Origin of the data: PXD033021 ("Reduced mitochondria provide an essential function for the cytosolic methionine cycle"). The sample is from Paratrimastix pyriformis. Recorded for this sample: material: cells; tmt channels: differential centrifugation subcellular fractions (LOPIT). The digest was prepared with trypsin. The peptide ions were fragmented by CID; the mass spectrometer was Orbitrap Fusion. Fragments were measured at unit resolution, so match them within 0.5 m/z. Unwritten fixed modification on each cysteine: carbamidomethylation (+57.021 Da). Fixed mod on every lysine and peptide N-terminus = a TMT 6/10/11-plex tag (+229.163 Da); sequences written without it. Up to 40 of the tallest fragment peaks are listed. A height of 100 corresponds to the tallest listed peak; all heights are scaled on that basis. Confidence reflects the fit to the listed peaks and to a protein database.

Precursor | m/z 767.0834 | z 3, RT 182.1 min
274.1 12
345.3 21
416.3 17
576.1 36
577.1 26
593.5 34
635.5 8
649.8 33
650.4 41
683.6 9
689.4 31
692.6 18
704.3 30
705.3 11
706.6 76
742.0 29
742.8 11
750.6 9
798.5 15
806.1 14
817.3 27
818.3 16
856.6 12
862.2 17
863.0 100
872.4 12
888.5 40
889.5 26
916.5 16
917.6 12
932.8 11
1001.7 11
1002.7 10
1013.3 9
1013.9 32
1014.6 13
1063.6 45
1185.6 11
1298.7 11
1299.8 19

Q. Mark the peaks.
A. 274.1: y2 | 345.3: y3 | 416.3: y4 | 576.1: y5 | 689.4: y6 | 817.3: y7 | 888.5: y8 | 1001.7: y9 | 692.6: y13++ | 798.5: y15++ | 704.3: b4 | 916.5: b6 | 1185.6: b9 | 593.5: b9++ | 1298.7: b10 | 649.8: b10++ | 706.6: b11++ | 742.0: b12++ | 806.1: b13++ | 1013.9: b17++ | 1063.6: b18++ | 705.3: b4 13C | 818.3: y7 13C | 889.5: y8 13C | 917.6: b6 13C

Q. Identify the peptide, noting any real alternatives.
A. LFDVPDPDGLLAQICAAVR, probability 99%